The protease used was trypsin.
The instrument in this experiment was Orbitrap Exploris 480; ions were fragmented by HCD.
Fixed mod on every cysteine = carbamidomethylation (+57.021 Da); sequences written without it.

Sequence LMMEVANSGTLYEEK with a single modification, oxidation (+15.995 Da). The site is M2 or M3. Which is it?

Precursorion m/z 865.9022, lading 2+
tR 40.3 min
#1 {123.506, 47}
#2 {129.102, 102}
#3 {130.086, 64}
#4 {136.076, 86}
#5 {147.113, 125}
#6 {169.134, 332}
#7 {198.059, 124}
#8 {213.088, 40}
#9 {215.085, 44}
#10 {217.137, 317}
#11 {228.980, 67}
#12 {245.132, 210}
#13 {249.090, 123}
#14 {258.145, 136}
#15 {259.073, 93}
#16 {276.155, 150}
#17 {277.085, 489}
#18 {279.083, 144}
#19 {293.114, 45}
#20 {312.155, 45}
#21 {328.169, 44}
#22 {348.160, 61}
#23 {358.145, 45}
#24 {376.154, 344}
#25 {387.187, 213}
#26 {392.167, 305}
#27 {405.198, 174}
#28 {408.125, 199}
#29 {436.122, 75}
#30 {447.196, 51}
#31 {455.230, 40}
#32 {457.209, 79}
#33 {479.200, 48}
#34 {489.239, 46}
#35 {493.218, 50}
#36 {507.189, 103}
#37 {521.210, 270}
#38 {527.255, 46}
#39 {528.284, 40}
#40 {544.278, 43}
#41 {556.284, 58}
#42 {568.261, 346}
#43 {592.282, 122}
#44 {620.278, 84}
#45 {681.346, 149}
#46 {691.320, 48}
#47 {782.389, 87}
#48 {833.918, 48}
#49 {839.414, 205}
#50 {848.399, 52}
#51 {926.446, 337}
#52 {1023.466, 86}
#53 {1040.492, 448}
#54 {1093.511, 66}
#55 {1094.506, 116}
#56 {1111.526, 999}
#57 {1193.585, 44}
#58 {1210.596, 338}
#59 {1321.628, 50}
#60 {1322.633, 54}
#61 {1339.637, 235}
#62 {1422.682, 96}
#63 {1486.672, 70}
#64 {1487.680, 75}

The modified residue is M3: LMM(ox)EVANSGTLYEEK. The modification must be on M3, not on M2, to fit b2 at 245.132 and y13 at 1486.672.

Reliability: 0.99
Assigned peaks: {"147.113": "y1 +K", "276.155": "y2 +E", "405.198": "y3 +E", "568.261": "y4 +Y", "681.346": "y5 +L", "782.389": "y6 +T", "839.414": "y7 +G", "926.446": "y8 +S", "1040.492": "y9 +N", "1111.526": "y10 +A", "1210.596": "y11 +V", "1339.637": "y12 +E", "1486.672": "y13 +M(ox)", "245.132": "b2 +LM", "392.167": "b3 +M(ox)", "521.210": "b4 +E", "620.278": "b5 +V", "691.320": "b6 +A", "129.102": "y1-H2O", "130.086": "y1-NH3", "258.145": "y2-H2O", "387.187": "y3-H2O", "1023.466": "y9-NH3", "1093.511": "y10-H2O", "1094.506": "y10-NH3", "1321.628": "y12-H2O", "1422.682": "y13-CH4SO", "328.169": "b3-CH4SO", "457.209": "b4-CH4SO", "556.284": "b5-CH4SO", "217.137": "a2", "493.218": "a4", "592.282": "a5", "249.090": "M(ox)E-CO internal", "259.073": "M(ox)E-H2O internal", "277.085": "M(ox)E internal", "279.083": "MM(ox) internal", "293.114": "YE internal", "358.145": "M(ox)EV-H2O internal", "376.154": "M(ox)EV internal", "408.125": "MM(ox)E internal", "136.076": "imm(Y)", "1322.633": "y12-H2O M+1", "1487.680": "y13 M+1"}